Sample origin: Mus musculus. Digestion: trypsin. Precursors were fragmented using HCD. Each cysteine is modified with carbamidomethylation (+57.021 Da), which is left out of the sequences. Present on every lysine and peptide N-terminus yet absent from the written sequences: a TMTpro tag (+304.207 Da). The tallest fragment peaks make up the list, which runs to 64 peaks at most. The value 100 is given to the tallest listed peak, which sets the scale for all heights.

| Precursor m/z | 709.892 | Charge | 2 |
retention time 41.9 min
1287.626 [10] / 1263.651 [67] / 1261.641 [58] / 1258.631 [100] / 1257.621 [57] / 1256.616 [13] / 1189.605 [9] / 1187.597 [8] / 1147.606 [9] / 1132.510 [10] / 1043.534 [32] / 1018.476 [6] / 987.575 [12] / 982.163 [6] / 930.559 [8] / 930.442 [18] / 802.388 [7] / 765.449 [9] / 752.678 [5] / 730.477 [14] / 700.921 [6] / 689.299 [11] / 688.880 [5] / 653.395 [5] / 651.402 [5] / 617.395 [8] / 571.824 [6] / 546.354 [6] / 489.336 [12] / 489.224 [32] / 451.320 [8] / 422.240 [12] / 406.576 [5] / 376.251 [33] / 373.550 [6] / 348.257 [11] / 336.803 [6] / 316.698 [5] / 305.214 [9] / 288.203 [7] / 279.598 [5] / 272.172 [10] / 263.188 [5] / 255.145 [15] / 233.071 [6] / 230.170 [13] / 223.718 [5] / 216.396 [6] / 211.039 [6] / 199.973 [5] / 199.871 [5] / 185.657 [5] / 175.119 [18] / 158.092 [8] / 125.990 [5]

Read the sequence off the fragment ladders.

Precursor (2+) at m/z 709.892: neutral mass 1417.769 Da.

y series, C-terminal end first, starting from the mass of water plus a proton (19.018):
y1 175.119: +156.101 = R
y2 272.172: +97.053 = P
y4 489.224: +217.052 = possibly C(+57.02) + G
y6 689.299: +200.075 = possibly A + E
y7 802.388: +113.089 = L/I
y(n) 930.442: +128.054 = possibly Q, or A + G
y(n) 1043.534: +113.092 = L/I
Final y -> MH+: 375.24 = A with the terminal +304.21

b-ion ladder, read starting at the N-terminus, from a single proton (1.007):
b1 376.251: +375.244 = A with the terminal +304.21
b2 489.336: +113.085 = L/I
b3 546.354: +57.018 = G
b4 617.395: +71.041 = A
b5 730.477: +113.082 = L/I
b7 930.559: +200.082 = possibly A + E
b8 987.575: +57.016 = G
b9 1147.606: +160.031 = C(+57.02)
Remaining mass between the last b ion and MH+ - H2O: 253.16 = possibly P + R

Sequence with mass gaps: ALGAL[200.082]GCPR. I and L are not distinguished.

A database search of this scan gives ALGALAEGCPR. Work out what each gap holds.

200.082 = AE (calculated 200.080)
Calculated mass 1417.767 Da; observed 1417.769 Da.

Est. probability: 99%
Explained peaks:
158.092 y1-NH3
175.119 y1
255.145 y2-NH3
272.172 y2
305.214 whole tag
348.257 a1
376.251 b1
489.224 y4
489.336 b2
546.354 b3
617.395 b4
689.299 y6
730.477 b5
802.388 y7
930.442 y9
930.559 b7
987.575 b8
1043.534 y10
1147.606 b9